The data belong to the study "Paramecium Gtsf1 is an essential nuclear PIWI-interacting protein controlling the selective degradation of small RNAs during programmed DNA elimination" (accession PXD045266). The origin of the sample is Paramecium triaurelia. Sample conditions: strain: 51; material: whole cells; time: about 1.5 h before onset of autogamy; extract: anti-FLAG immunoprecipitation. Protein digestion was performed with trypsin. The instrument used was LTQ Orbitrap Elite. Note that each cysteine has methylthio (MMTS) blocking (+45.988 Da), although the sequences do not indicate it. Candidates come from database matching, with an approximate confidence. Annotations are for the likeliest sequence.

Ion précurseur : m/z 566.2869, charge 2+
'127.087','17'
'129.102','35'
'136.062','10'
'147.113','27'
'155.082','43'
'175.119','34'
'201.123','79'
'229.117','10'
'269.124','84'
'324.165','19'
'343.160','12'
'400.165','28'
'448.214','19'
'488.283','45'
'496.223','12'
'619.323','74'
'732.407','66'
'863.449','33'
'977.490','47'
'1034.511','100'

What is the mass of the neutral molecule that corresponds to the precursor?
Subtract 1.00728 from the m/z and multiply the result by 2: 1130.559 Da.

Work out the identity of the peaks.
127.09: a2, 129.10: y1-H2O, 147.11: y1, 155.08: b2, 269.12: b3, 400.17: b4, 488.28: y5, 496.22: b5-NH3, 619.32: y6, 732.41: y7, 863.45: y8, 977.49: y9, 1034.51: y10

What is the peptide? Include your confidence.
PGNMLMGNGLK
ID confidence: 99%

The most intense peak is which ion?
m/z 1034.511: y10, the last 10 residues (GNMLMGNGLK), charge 1+.

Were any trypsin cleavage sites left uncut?
Zero missed sites.

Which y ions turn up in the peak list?
y1, y5, y6, y7, y8, y9 and y10.

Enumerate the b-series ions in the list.
b2, b3 and b4.